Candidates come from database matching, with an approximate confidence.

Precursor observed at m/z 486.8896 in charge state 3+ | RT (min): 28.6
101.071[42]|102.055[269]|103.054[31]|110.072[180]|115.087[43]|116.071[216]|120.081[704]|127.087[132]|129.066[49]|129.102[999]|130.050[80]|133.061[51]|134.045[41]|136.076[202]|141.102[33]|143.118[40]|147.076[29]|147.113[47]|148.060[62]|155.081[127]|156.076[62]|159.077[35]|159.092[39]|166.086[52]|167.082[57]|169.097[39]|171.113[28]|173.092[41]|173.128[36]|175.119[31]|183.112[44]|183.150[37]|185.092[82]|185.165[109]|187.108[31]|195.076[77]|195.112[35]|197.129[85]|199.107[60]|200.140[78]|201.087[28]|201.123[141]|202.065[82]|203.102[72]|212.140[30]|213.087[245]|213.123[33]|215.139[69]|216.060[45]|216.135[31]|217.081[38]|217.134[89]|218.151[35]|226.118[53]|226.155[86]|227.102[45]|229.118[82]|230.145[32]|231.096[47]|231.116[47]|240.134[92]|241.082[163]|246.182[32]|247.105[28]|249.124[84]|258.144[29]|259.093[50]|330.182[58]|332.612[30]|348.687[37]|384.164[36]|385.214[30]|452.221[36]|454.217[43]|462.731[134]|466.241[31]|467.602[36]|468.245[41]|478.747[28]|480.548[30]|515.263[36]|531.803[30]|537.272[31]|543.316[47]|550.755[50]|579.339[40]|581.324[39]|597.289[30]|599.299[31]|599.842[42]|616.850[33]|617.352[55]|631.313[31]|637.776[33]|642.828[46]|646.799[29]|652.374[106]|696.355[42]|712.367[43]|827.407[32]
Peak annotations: y1 133.061; y2 247.105; y3 384.164; y5 599.299; y6 712.367; y7 827.407; y8++ 462.731; b2 259.093; y8-NH3++ 454.217; b2-H2O 241.082; a1 102.055; a2 231.096; imm. H 110.072; imm. F 120.081
Candidate: EEEFPDLSKHNN
Estimated confidence: very high
Modifications: none
Calculated mass: 1457.6423 Da
Matched intensity: 24%
Bonds covered: 8 of 11
Order not shown by the fragments: E3-F4, S8-K9

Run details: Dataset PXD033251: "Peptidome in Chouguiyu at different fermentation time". Sample: Siniperca chuatsi. Experimental condition: material: fermented fish (Chouguiyu); treatment: spontaneous fermentation; time: 8 days fermentation; extract: peptide extract (0.01 M HCl, ethanol deproteinised). Protease digestion: not performed. The instrument in this experiment was Q Exactive HF; ions were fragmented by HCD.